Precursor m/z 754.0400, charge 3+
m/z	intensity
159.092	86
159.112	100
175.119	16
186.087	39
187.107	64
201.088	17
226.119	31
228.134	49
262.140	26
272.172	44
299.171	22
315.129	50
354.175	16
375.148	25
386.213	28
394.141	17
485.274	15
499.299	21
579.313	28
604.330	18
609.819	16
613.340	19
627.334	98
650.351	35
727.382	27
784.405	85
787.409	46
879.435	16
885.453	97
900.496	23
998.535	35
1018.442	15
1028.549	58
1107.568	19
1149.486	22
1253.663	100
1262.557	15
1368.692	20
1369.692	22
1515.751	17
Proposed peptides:
#1 GMWVDDKWMLLTGNNLNPR - 0.99
Modifications: none
Chemical formula: C100H154N28O28S2
Calculated mass: 2259.0929 Da
Precursor error: +2.3 ppm
Explained intensity: 36%
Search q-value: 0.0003
Measured neutral mass: 2259.098 Da
Order not shown by the fragments: G1-W3, V4-W8
Ion assignments: 175.119 = y1; 272.172 = y2; 386.213 = y3; 499.299 = y4; 613.340 = y5; 727.382 = y6; 784.405 = y7; 885.453 = y8; 998.535 = y9; 375.148 = b3; 1018.442 = b8; 1149.486 = b9; 1262.557 = b10; 159.092 = imm W

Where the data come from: The sample derives from Salmonella enterica subsp. enterica serovar Cerro. Streptavidin bead pull-down with biotinylated DNA probes, SDS-PAGE, in-gel trypsin digestion, Strata X desalting, nano-LC C18 (44 min gradient), Q Exactive HCD MS/MS, Mascot search. Conditions of this sample: strain: Cerro 87; material: cell lysate pull-down; medium: LB; treatment: PT-modified DNA probe B12 pull-down. Digested with trypsin. Tandem mass spectra were obtained on Q Exactive.